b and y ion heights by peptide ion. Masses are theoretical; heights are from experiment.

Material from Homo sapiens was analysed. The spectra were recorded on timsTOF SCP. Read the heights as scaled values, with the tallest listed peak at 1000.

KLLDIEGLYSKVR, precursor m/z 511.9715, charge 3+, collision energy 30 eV
274.187/699 y2; 326.692/260 y5²⁺;
355.270/82 b3; 383.235/473 y6²⁺;
385.226/706 b7²⁺; 402.282/842 y3;
411.745/658 y7²⁺; 470.297/384 b4;
476.267/459 y8²⁺; 489.314/1000 y4;
583.381/384 b5; 590.322/164 y10²⁺;
646.864/671 y11²⁺; 652.378/411 y5;
703.406/315 y12²⁺; 712.424/233 b6;
765.462/62 y6; 769.445/158 b7;
822.483/527 y7; 882.529/164 b8;
951.526/137 y8

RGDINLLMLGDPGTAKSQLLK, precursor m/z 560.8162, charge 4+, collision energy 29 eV
329.157/189 b3; 335.188/343 b6²⁺;
442.241/329 b4; 513.792/825 b9²⁺;
521.816/686 y10²⁺; 556.284/1000 b5;
579.330/350 y11²⁺; 588.372/490 y5;
607.841/608 y12²⁺; 664.383/510 y13²⁺;
669.368/552 b6; 716.466/343 y6;
729.903/594 y14²⁺; 782.452/573 b7;
786.445/322 y15²⁺; 787.504/350 y7;
913.492/210 b8; 1042.625/455 y10;
1214.674/294 y12

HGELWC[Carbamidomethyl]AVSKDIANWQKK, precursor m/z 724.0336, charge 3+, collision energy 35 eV
275.208/351 y2; 324.130/1000 b3;
352.198/270 y5²⁺; 392.166/551 b6²⁺;
403.266/297 y3; 427.684/292 b7²⁺;
437.214/833 b4; 477.219/654 b8²⁺;
501.772/281 y8²⁺; 520.735/292 b9²⁺;
565.819/638 y9²⁺; 584.782/465 b10²⁺;
589.346/222 y4; 609.336/384 y10²⁺;
623.294/195 b5; 642.296/416 b11²⁺;
658.870/319 y11²⁺; 694.388/222 y12²⁺;
698.838/286 b12²⁺; 703.389/319 y5;
734.356/368 b13²⁺; 774.404/313 y13²⁺;
774.426/378 y6; 783.324/108 b6;
791.378/438 b14²⁺; 854.361/622 b7;
867.443/297 y14²⁺; 884.417/313 b15²⁺;
887.510/335 y7; 923.985/49 y15²⁺;
953.430/303 b8; 988.507/286 y16²⁺;
1002.537/362 y8; 1012.494/130 b17²⁺;
1017.017/449 y17²⁺; 1040.462/124 b9;
1130.632/648 y9; 1217.664/205 y10

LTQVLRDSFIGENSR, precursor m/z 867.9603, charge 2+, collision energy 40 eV
343.198/850 b3; 442.266/525 b4;
505.237/1000 y4; 562.258/262 y5;
826.478/663 b7; 909.442/850 y8;
913.510/462 b8

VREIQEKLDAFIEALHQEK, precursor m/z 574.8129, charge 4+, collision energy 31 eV
256.177/407 b2; 276.155/864 y2;
363.201/669 y6²⁺; 378.206/746 b6²⁺;
385.219/636 b3; 404.214/890 y3;
484.264/407 y8²⁺; 498.303/983 b4;
498.795/737 b8²⁺; 541.273/568 y4;
556.309/652 b9²⁺; 591.828/407 b10²⁺;
593.317/568 y10²⁺; 626.362/398 b5;
650.830/466 y11²⁺; 654.357/153 y5;
665.362/593 b11²⁺; 721.904/466 b12²⁺;
725.394/636 y6; 755.405/729 b6;
786.425/652 b13²⁺; 854.437/1000 y7;
883.500/449 b7; 967.521/288 y8;
1111.611/390 b9; 1329.716/85 b11

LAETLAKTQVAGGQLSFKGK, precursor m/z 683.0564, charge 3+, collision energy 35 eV
204.134/413 y2; 314.171/98 b3;
332.229/385 y3; 415.219/503 b4;
432.751/434 y8²⁺; 461.261/573 y9²⁺;
479.298/259 y4; 496.780/587 y10²⁺;
528.303/476 b5; 528.308/399 b10²⁺;
546.314/644 y11²⁺; 566.330/846 y5;
599.340/126 b6; 679.414/343 y6;
684.878/1000 b14²⁺; 724.915/769 y14²⁺;
727.435/273 b7; 741.420/63 b15²⁺;
760.433/357 y15²⁺; 807.472/539 y7;
816.975/497 y16²⁺; 828.483/252 b8;
864.494/315 y8; 867.499/357 y17²⁺;
921.515/378 y9; 922.517/427 b18²⁺;
932.020/441 y18²⁺; 956.541/70 b9;
992.552/357 y10; 1091.621/399 y11

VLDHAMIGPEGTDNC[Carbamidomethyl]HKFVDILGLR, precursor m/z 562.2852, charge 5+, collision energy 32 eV
288.203/311 y2; 328.187/508 b3;
345.224/1000 y3; 458.309/636 y4;
465.246/288 b4; 530.829/515 y9²⁺;
532.266/811 b10²⁺; 536.283/682 b5;
571.393/424 y5; 667.323/318 b6;
679.374/553 y11²⁺; 686.420/182 y6;
785.488/288 y7; 837.429/379 b8;
932.556/250 y8; 937.465/144 y16²⁺

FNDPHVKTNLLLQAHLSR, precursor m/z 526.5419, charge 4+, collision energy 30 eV
256.651/606 y4²⁺; 262.119/598 b2;
262.151/844 y2; 375.235/959 y3;
377.146/574 b3; 412.741/828 y7²⁺;
469.283/517 y8²⁺; 470.238/451 b8²⁺;
512.294/221 y4; 527.259/90 b9²⁺;
582.846/1000 y10²⁺; 583.331/590 y5;
611.257/312 b5; 640.343/484 b11²⁺;
697.417/353 y12²⁺; 710.326/90 b6;
711.390/582 y6; 746.952/844 y13²⁺;
815.481/475 y14²⁺; 824.474/582 y7;
864.963/672 b15²⁺; 937.558/229 y8;
1050.642/90 y9; 1164.685/508 y10

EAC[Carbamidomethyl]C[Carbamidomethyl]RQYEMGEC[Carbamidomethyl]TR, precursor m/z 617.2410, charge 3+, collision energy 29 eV
361.118/203 b3; 377.155/494 y6²⁺;
403.158/437 b6²⁺; 436.197/1000 y3;
484.689/285 b7²⁺; 549.211/342 b8²⁺;
565.240/323 y4; 622.261/709 y5;
745.303/544 y11²⁺; 753.302/709 y6;
805.308/374 b6; 825.318/70 y12²⁺;
882.344/203 y7

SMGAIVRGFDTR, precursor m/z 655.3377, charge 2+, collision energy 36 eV
219.080/220 b2; 276.101/403 b3;
276.167/1000 y2; 347.138/288 b4;
460.222/163 b5; 559.291/190 b6;
595.283/166 y5; 715.392/176 b7;
751.385/176 y6; 772.413/112 b8;
850.453/31 y7; 963.537/122 y8;
1034.509/169 b10; 1034.574/34 y9;
1135.556/102 b11